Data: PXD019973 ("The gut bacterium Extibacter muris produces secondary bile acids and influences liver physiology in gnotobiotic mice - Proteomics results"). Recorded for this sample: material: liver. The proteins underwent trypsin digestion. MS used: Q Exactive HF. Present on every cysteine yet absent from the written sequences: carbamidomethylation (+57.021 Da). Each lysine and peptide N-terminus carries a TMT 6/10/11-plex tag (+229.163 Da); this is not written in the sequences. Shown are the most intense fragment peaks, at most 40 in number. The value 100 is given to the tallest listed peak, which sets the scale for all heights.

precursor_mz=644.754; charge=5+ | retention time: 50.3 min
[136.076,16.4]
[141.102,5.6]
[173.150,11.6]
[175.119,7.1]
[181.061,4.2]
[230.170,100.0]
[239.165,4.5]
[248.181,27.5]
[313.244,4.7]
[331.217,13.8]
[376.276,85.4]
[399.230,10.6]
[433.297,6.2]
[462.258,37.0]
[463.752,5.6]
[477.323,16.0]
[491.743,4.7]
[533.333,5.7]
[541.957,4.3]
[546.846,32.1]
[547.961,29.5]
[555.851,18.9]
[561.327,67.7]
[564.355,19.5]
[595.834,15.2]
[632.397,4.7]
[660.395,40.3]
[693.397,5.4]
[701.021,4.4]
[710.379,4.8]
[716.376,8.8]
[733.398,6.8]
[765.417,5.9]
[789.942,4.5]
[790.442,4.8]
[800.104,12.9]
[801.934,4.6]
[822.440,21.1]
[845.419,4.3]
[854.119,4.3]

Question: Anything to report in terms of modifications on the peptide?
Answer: The answer is yes: deamidation on N16.

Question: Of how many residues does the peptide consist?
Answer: Length: 21 residues.

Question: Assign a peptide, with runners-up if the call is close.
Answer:
  TMVVHEKQDDLGKGGN(+0.98)EESTK: 0.95

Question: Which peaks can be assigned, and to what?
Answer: cleaved tag 230.170, y1 376.276, b3 561.327, b4 660.395, b2 462.258, b10+++ 547.961, y5 822.440, y3 564.355, y2 477.323, b1 331.217, b16+++ 800.104, b5++ 399.230, KQDD internal 716.376, y10++ 733.398, y15+++ 765.417, a3 533.333, b6++ 463.752, y4 693.397, y11++ M+1 790.442, a4 632.397, y2++ 239.165, y11++ 789.942, y17+++ 854.119

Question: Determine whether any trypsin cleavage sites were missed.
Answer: Cleavage was missed after K7 and K13, for a total of 2.

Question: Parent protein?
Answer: Superoxide dismutase [Cu-Zn] (Sod1, P08228), residues 117 to 137.

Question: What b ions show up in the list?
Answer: b1, b2, b3, b4, b5, b6, b10 and b16.